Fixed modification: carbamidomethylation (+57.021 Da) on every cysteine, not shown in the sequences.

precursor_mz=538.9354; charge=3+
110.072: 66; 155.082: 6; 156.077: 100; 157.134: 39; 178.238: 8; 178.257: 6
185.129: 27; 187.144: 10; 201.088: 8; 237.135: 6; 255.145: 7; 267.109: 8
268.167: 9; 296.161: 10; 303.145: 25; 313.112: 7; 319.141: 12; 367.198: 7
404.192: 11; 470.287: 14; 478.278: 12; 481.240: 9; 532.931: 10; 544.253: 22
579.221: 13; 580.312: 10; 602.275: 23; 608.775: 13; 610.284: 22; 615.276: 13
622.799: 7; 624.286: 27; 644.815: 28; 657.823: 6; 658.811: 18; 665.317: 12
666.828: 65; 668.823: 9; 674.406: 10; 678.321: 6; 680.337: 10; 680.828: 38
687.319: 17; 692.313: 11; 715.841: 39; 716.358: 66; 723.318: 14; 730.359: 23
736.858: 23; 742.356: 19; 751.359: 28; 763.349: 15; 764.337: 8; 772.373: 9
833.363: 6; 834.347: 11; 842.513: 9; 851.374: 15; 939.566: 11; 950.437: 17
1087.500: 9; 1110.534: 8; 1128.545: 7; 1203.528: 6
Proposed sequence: LATLEHVQSTMTHF
Confidence in the match: 99%
Modified residues: none
Elemental formula: C71H111N19O22S
Calculated mass: 1613.7872 Da
Mass error: -1.7 ppm
Explained intensity: 42%
Cleavages seen: 10 of 13
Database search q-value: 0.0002
Neutral mass: 1613.784 Da
Cleavage: one end was not made by the enzyme
Peak labels:
110.072: 66 <H immonium>; 155.082: 6 <unassigned>; 156.077: 100 <unassigned>; 157.134: 39 <a2>; 178.238: 8 <unassigned>; 178.257: 6 <unassigned>
185.129: 27 <b2>; 187.144: 10 <unassigned>; 201.088: 8 <unassigned>; 237.135: 6 <internal HV>; 255.145: 7 <unassigned>; 267.109: 8 <internal EH>
268.167: 9 <b3-H2O>; 296.161: 10 <unassigned>; 303.145: 25 <y2>; 313.112: 7 <unassigned>; 319.141: 12 <unassigned>; 367.198: 7 <unassigned>
404.192: 11 <y3>; 470.287: 14 <unassigned>; 478.278: 12 <unassigned>; 481.240: 9 <internal TLEH>; 532.931: 10 <p-H2O^3>; 544.253: 22 <y9^2>
579.221: 13 <unassigned>; 580.312: 10 <unassigned>; 602.275: 23 <unassigned>; 608.775: 13 <y10^2>; 610.284: 22 <unassigned>; 615.276: 13 <unassigned>
622.799: 7 <unassigned>; 624.286: 27 <unassigned>; 644.815: 28 <unassigned>; 657.823: 6 <unassigned>; 658.811: 18 <unassigned>; 665.317: 12 <y11^2>
666.828: 65 <unassigned>; 668.823: 9 <unassigned>; 674.406: 10 <unassigned>; 678.321: 6 <unassigned>; 680.337: 10 <unassigned>; 680.828: 38 <unassigned>
687.319: 17 <unassigned>; 692.313: 11 <unassigned>; 715.841: 39 <y12^2>; 716.358: 66 <b13-H2O^2>; 723.318: 14 <y6>; 730.359: 23 <unassigned>
736.858: 23 <unassigned>; 742.356: 19 <y13-H2O^2>; 751.359: 28 <y13^2>; 763.349: 15 <unassigned>; 764.337: 8 <unassigned>; 772.373: 9 <unassigned>
833.363: 6 <y7-H2O>; 834.347: 11 <y7-NH3>; 842.513: 9 <unassigned>; 851.374: 15 <y7>; 939.566: 11 <unassigned>; 950.437: 17 <y8>
1087.500: 9 <y9>; 1110.534: 8 <unassigned>; 1128.545: 7 <unassigned>; 1203.528: 6 <unassigned>

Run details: The biological material was derived from Moorella thermoacetica ATCC 39073. The sample: strain: ATCC 39073. Digestion was done with trypsin. Recorded with HCD fragmentation (instrument: Orbitrap Fusion Lumos).